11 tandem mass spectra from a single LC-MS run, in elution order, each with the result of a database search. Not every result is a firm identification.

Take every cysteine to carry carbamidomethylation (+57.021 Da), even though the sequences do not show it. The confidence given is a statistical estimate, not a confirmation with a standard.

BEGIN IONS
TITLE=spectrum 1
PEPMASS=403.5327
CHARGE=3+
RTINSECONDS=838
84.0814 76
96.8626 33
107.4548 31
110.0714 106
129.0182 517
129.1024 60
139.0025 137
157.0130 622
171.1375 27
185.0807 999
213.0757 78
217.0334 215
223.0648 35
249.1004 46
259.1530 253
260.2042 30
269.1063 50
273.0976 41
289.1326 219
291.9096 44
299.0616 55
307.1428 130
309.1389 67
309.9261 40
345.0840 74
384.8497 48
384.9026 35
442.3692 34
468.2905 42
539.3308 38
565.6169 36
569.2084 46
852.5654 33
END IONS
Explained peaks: 468.2905 y4, 539.3308 y5, 269.1063 b2, 569.2084 b5, 129.1024 y1-H2O, 84.0814 K-NH3 immonium, 110.0714 H immonium
ID: HMEGNTAAHLK
Assignment confidence: highly likely, 90%
Elemental formula: C50H81N17O16S
Protein: YjbQ family protein (BATR1942_13475, A0ABN3ZH30)
Order not shown by the fragments: H1-M2, E3-N5, A8-K11

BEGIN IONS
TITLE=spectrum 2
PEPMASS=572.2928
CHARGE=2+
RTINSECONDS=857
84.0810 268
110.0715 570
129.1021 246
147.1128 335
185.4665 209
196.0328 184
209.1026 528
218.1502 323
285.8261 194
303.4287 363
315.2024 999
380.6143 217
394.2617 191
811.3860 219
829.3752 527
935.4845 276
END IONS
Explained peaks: 147.1128 y1, 218.1502 y2, 315.2024 y3, 935.4845 y8, 209.1026 b2, 829.3752 b7, 129.1021 y1-H2O, 84.0810 K-NH3 immonium, 110.0715 H immonium
ID: HATKEFDPAK
Assignment confidence: highly likely, 90%
Elemental formula: C51H78N14O16
Protein: NAD(P)H-flavin oxidoreductase (BATR1942_01490, A0ABM5LTT6)
Order not shown by the fragments: H1-A2, T3-D7

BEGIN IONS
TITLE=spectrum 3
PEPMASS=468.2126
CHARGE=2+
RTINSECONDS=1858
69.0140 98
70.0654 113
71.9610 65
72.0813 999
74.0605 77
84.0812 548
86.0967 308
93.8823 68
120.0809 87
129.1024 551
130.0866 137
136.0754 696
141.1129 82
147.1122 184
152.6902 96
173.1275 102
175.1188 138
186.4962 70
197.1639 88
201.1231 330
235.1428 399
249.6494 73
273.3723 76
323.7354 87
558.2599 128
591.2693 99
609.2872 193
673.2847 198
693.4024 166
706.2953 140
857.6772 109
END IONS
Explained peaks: 147.1122 y1, 558.2599 y4, 673.2847 y5, 129.1024 y1-H2O, 130.0866 y1-NH3, 609.2872 y5-CH4SO, 235.1428 a2, 72.0813 V immonium, 74.0605 T immonium, 84.0812 K-NH3 immonium, 136.0754 Y immonium
ID: VYDYTM[Oxidation]K
Assignment confidence: almost certain, 98%
Elemental formula: C42H62N8O14S
Protein: NADP-dependent malic enzyme (Conversion of malate into pyruvate) (BATR1942_12395, A0ABN3ZC88)
Order not shown by the fragments: V1-Y2, Y4-M6

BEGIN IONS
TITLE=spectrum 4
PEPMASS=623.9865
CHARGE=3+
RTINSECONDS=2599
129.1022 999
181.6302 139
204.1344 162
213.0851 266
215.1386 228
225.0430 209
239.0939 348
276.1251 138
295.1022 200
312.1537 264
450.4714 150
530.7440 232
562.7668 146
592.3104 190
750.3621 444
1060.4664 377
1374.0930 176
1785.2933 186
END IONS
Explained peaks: 204.1344 y2, 1060.4664 y10, 530.7440 y10 2+, 750.3621 y14 2+, 129.1022 y1-H2O, 215.1386 a2, 312.1537 internal PDV
ID: LEKPDVKPEDVETGEGK
Assignment confidence: about even, 60%

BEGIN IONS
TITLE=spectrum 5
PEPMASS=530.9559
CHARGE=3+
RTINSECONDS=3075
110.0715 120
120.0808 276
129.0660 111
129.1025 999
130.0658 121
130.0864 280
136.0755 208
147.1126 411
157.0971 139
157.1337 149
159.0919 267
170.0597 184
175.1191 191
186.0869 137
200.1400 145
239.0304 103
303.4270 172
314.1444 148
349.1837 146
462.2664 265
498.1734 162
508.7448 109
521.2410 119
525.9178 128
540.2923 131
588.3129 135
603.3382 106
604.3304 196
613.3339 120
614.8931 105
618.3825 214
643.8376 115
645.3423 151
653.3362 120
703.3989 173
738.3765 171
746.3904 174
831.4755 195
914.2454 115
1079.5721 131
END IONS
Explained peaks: 147.1126 y1, 604.3304 y6, 1079.5721 y10, 540.2923 y10 2+, 746.3904 y14 2+, 157.0971 b2, 130.0864 y1-NH3, 200.1400 y2-H2O, 645.3423 y12-NH3 2+, 129.1025 a2, 314.1444 internal GQQ
ID: VGQQVSLM[Oxidation]KLDGTAK
Assignment confidence: highly likely, 90%
Elemental formula: C67H119N19O23S
Protein: Large ribosomal subunit assembly factor BipA (bipA, A0ABM5LW21)
Order not shown by the fragments: Q3-V5, S6-K9, L10-A14

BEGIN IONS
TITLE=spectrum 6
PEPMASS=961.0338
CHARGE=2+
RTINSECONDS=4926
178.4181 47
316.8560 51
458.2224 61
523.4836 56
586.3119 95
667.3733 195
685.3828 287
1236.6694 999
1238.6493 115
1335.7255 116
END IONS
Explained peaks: 1236.6694 y12, 1335.7255 y13, 458.2224 b4, 586.3119 b5, 685.3828 b6, 667.3733 b6-H2O
ID: AKEEKVPFIIFTASGGAR
Assignment confidence: about even, 60%

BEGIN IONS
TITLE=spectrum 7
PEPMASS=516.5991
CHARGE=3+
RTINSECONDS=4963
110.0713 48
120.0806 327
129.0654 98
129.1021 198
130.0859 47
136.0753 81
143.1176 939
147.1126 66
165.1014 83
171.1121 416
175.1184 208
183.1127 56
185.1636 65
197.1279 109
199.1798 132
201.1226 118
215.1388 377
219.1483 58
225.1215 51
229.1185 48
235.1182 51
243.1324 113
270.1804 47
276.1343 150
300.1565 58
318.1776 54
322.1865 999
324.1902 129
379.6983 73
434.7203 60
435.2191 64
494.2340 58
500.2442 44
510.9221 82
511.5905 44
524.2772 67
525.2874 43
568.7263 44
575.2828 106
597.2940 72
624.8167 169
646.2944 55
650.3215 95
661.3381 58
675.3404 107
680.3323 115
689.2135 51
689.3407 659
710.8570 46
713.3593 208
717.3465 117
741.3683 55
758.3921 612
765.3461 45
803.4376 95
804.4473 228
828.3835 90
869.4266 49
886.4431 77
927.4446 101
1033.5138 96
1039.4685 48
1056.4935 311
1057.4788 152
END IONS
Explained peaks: 175.1184 y1, 322.1865 y2, 494.2340 y4, 650.3215 y6, 765.3461 y7, 575.2828 y10 2+, 624.8167 y11 2+, 689.3407 y12 2+, 171.1121 b2, 300.1565 b3, 680.3323 y12-H2O 2+, 143.1176 a2, 510.9221 precursor-NH3 3+, 201.1226 internal VE-CO, 229.1185 internal VE, 500.2442 internal DLRD, 120.0806 F immonium
ID: AVEVDLRDGVGDFR
Assignment confidence: almost certain, 99%
Elemental formula: C66H106N20O23
Protein: CsbB (BATR1942_01865, A0ABN3Z5Z7)
Order not shown by the fragments: A1-V2, D5-R7, G9-V10, G11-D12
Another precursor seems to contribute: EIVAVFQPHTFTR, charge 3, m/z 515.61; its peaks: 243.1324 b2, 524.2772 y4, 661.3381 y5, 758.3921 y6, 1033.5138 y8

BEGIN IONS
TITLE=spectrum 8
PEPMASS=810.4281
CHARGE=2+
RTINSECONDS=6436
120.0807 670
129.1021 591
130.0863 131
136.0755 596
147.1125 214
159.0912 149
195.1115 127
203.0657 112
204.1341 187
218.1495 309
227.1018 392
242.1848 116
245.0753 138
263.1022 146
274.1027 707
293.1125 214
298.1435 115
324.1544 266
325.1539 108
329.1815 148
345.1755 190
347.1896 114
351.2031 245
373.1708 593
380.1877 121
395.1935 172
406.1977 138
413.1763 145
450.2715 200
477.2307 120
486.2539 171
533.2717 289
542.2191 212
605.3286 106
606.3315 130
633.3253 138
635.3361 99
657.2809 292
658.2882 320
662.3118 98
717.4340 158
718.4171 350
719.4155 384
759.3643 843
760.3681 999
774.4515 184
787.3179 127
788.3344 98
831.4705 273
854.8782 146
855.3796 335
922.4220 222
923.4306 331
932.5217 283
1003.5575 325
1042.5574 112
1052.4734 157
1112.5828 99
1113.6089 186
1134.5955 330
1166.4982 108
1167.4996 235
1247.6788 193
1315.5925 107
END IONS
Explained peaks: 147.1125 y1, 204.1341 y2, 351.2031 y3, 450.2715 y4, 717.4340 y7, 774.4515 y8, 831.4705 y9, 932.5217 y10, 1003.5575 y11, 1134.5955 y12, 1247.6788 y13, 203.0657 b2, 274.1027 b3, 373.1708 b4, 486.2539 b5, 129.1021 y1-H2O, 130.0863 y1-NH3, 345.1755 a4, 120.0807 F immonium
ID: SDAVIMATGGPGIVFGK
Assignment confidence: almost certain, 99%
Elemental formula: C72H118N18O22S
Protein: succinate dehydrogenase (sdhA, A0ABM5M012)
Order not shown by the fragments: S1-D2, P11-I13
Another precursor seems to contribute: LKYELAPPEAFDEYPEWEAK, charge 3, m/z 809.06; its peaks: 218.1495 y2, 242.1848 b2, 347.1896 y3, 533.2717 y4, 662.3118 y5, 718.4171 b6, 759.3643 y6, 1166.4982 y9

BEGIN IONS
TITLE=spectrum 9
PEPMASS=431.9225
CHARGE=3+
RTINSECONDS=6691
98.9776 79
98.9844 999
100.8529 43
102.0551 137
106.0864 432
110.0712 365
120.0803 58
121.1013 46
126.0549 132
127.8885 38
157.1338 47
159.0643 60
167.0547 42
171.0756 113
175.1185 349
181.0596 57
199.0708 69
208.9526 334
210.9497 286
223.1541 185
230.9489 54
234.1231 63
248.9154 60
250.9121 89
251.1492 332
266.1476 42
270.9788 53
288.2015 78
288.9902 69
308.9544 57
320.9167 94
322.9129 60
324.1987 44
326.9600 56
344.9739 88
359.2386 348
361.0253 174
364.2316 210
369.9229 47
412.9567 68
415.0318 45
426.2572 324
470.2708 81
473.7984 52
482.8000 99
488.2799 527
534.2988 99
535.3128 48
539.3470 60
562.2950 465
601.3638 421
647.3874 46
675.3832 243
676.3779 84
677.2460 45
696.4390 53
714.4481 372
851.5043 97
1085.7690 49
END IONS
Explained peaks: 175.1185 y1, 288.2015 y2, 359.2386 y3, 488.2799 y4, 601.3638 y5, 714.4481 y6, 851.5043 y7, 426.2572 y7 2+, 482.8000 y8 2+, 470.2708 y4-H2O, 696.4390 y6-H2O, 473.7984 y8-H2O 2+, 199.0708 b2-H2O, 562.2950 b5-H2O, 675.3832 b6-H2O, 102.0551 a1, 223.1541 internal LH-CO, 251.1492 internal LH, 364.2316 internal LLH, 110.0712 H immonium
ID: ESLLHILEAIR
Assignment confidence: almost certain, 99%
Elemental formula: C58H100N16O17
Protein: Cell shape-determining protein MreB (mreB, A0ABN3Z7E3)
Order not shown by the fragments: E1-L3

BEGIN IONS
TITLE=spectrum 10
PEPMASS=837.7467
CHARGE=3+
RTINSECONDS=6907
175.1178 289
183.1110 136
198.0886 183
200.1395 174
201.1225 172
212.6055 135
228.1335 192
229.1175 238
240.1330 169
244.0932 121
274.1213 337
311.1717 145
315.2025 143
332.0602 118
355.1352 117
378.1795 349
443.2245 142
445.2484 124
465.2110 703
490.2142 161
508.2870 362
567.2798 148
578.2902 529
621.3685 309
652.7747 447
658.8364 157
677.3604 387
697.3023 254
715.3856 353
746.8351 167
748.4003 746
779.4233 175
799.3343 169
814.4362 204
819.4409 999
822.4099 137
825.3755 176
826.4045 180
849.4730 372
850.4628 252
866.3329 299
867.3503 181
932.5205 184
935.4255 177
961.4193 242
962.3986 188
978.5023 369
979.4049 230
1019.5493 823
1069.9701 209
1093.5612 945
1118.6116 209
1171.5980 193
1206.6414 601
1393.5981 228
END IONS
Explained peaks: 378.1795 y3, 465.2110 y4, 578.2902 y5, 677.3604 y6, 748.4003 y7, 819.4409 y8, 932.5205 y9, 1019.5493 y10, 1118.6116 y11, 274.1213 b2, 866.3329 b7, 979.4049 b8, 1393.5981 b13, 200.1395 y2-H2O, 201.1225 y2-NH3, 814.4362 y17-H2O 2+, 962.3986 b8-NH3, 228.1335 internal GAV, 229.1175 internal DI
ID: ICTFNDDIQGTGAVSLAAVLSCAK
Assignment confidence: almost certain, 99%
Elemental formula: C106H175N29O37S2
Protein: Malate dehydrogenase (BATR1942_12745, A0ABM5M063)
Order not shown by the fragments: I1-C2, T3-D7, Q9-A13, C22-K24

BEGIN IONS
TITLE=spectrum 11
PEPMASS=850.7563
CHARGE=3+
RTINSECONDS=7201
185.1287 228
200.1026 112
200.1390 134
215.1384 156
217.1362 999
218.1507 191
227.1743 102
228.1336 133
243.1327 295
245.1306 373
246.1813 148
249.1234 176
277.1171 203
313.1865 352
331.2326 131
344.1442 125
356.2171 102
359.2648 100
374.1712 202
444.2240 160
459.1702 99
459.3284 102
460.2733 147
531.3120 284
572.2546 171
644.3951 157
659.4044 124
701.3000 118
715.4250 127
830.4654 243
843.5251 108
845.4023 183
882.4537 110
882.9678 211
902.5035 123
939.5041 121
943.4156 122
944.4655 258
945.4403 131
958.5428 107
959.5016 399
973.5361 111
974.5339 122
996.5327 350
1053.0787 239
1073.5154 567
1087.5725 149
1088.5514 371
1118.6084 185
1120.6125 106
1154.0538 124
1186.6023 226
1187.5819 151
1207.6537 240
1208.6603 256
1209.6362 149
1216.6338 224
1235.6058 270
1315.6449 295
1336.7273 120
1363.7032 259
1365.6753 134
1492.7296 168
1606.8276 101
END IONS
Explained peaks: 218.1507 y2, 331.2326 y3, 460.2733 y4, 531.3120 y5, 644.3951 y6, 715.4250 y7, 830.4654 y8, 959.5016 y9, 1088.5514 y10, 1235.6058 y11, 845.4023 b7, 944.4655 b8, 1073.5154 b9, 1186.6023 b10, 1315.6449 b11, 200.1390 y2-H2O, 344.1442 internal LDD, 356.2171 internal LEL, 374.1712 internal MLE, 459.1702 internal DDVE
ID: KMLELDDVELEFEEDALAEIAK
Assignment confidence: highly likely, 90%
Elemental formula: C112H180N24O41S
Order not shown by the fragments: K1-D7, A21-K22

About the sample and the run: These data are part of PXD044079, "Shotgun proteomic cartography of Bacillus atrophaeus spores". organism=Bacillus atrophaeus ATCC 9372. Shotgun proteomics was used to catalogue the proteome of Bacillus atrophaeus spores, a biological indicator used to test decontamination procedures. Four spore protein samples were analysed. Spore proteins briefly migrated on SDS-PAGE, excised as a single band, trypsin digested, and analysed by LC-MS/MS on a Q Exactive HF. Sample details: strain: ATCC 9372; material: spores; extract: SDS-PAGE single band, trypsin digest. Digestion protease: trypsin. The instrument was Q Exactive HF.